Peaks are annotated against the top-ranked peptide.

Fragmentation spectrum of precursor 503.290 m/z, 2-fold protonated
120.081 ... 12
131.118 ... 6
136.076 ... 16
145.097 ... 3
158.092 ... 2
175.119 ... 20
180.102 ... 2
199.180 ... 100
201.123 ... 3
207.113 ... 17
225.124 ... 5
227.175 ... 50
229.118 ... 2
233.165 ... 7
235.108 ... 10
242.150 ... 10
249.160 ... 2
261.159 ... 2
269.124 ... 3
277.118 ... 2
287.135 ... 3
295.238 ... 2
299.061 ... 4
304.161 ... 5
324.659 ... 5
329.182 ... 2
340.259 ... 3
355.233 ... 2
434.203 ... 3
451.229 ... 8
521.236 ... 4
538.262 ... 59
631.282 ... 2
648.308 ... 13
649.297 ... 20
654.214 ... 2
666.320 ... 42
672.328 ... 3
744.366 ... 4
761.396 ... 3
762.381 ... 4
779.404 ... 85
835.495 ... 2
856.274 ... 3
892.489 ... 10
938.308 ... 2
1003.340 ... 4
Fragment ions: 120.081 Imm-F, 158.092 y1-NH3+, 175.119 y1+, 199.180 a2+, 207.113 int SF-CO, 227.175 b2+, 235.108 int SF, 242.150 int LQ, 277.118 int FE, 287.135 y2-NH3+, 304.161 y2+, 324.659 y5-H2O++, 329.182 int LQS, 340.259 b3+, 355.233 int LLQ, 434.203 y3-NH3+, 451.229 y3+, 521.236 y4-NH3+, 538.262 y4+, 648.308 y5-H2O+, 649.297 y5-NH3+, 666.320 y5+, 761.396 y6-H2O+, 762.381 y6-NH3+, 779.404 y6+, 892.489 y7+
Proposed peptides:
- LLLQSFER	99%
Mods: none
Formula: C46H76N12O13
Monoisotopic mass: 1004.5655 Da
Bond coverage: 7 of 7

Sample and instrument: Derived from Homo sapiens. The technique used to fragment the peptides was HCD.